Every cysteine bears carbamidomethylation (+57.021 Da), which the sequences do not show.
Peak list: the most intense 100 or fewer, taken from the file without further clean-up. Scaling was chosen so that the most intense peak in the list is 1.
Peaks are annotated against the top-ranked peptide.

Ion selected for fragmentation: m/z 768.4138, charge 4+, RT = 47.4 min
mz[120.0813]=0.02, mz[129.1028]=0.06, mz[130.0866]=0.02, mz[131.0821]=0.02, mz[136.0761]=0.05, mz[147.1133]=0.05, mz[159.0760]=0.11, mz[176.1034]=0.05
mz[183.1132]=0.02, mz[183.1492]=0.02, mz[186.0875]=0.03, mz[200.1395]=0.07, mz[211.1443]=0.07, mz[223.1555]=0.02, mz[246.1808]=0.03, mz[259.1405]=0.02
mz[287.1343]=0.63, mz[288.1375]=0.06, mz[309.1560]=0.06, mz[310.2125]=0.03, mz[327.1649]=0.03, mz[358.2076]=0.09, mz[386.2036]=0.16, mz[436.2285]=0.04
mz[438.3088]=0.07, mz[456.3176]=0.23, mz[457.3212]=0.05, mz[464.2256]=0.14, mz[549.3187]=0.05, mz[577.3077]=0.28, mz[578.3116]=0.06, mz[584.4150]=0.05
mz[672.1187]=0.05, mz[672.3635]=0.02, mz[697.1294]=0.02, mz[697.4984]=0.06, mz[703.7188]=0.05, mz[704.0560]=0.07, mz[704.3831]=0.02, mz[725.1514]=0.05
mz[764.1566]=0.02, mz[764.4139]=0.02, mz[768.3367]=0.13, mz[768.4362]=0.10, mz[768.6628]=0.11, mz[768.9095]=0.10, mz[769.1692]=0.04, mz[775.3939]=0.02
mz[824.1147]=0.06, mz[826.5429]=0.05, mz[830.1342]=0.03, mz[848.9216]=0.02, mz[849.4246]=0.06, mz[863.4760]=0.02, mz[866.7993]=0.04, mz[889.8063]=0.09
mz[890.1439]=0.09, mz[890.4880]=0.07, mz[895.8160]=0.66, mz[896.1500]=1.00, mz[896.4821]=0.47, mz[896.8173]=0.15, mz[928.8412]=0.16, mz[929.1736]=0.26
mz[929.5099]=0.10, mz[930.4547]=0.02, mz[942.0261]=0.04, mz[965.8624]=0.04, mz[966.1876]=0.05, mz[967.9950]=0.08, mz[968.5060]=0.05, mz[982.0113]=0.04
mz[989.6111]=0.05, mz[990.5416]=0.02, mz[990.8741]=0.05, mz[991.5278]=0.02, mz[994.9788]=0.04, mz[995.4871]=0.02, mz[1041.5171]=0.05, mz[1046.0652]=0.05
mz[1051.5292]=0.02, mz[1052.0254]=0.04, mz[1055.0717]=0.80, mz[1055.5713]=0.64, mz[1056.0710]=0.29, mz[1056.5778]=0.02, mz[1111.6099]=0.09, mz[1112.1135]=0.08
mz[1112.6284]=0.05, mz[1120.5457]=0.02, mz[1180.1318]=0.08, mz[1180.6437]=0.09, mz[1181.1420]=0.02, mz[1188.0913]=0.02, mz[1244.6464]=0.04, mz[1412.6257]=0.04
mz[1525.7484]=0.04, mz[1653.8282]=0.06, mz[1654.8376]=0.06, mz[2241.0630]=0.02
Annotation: y(1)+ +K at 147.1133, y(2)+ +V at 246.1808, y(4)+ +PL at 456.3176, y(5)+ +K at 584.4150, y(6)+ +I at 697.4984, y(7)+ +E at 826.5429, y(8)+ +Y at 989.6111, y(15)++ at 942.0261, y(17)++ +PE at 1055.0717, y(17)+++ at 703.7188, y(18)++ +I at 1111.6099, y(19)++ +H at 1180.1318, y(21)+++ +TQ at 863.4760, y(22)+++ +P at 895.8160, y(23)+++ +V at 928.8412, y(25)+++ +GQ at 990.5416, b(2)+ +TG at 159.0760, b(3)+ +Q at 287.1343, b(4)+ +V at 386.2036, b(8)+ at 849.4246, b(17)++ at 967.9950, b(18)++ +F at 1041.5171, y(1)-H2O+ at 129.1028, y(1)-NH3+ at 130.0866, y(4)-H2O+ at 438.3088, y(17)-H2O++ at 1046.0652, a(2)+ at 131.0821, a(3)+ at 259.1405, a(4)+ at 358.2076, prec-NH3++++ at 764.1566, int IP-CO at 183.1492, int GQ at 186.0875, int IP at 211.1443, int PTQ-H2O at 309.1560, int PLV at 310.2125, int PTQ at 327.1649, int PTQH at 464.2256, int PTQHI at 577.3077, imm(F) at 120.0813, imm(Y) at 136.0761, b(3)+ isotope at 288.1375, y(4)+ isotope at 457.3212, int PTQHI isotope at 578.3116, y(17)+++ isotope at 704.0560, prec-NH3++++ isotope at 764.4139, y(22)+++ isotope at 896.1500, y(22)+++ 2nd isotope at 896.4821, y(22)+++ 3rd isotope at 896.8173, y(23)+++ isotope at 929.1736, y(23)+++ 2nd isotope at 929.5099, y(25)+++ isotope at 990.8741, y(17)++ isotope at 1055.5713, y(17)++ 2nd isotope at 1056.0710, y(17)++ 3rd isotope at 1056.5778, y(18)++ isotope at 1112.1135, y(19)++ isotope at 1180.6437, y(19)++ 2nd isotope at 1181.1420
Candidate sequences:
#1 TGQVPTQHIPEVYREAQFYEIKPLVK (99%)
Modified residues: none; Molecular formula: C142H220N36O40; Theoretical neutral mass: 3069.6288 Da; Precursor error: -0.9 ppm; Backbone bonds with an ion: 17 of 25; Protein match: BTB/POZ domain-containing protein KCTD14 (KCTD14, Q9BQ13); Residues: 95-120; Taxon: Homo sapiens; Observed mass: 3069.626 Da; Order taken from the database: T6-Q7, P10-E11, V12-Q17, P23-L24

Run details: In terms of species, the sample is from Homo sapiens. Enzyme: trypsin. The technique used to fragment the peptides was HCD.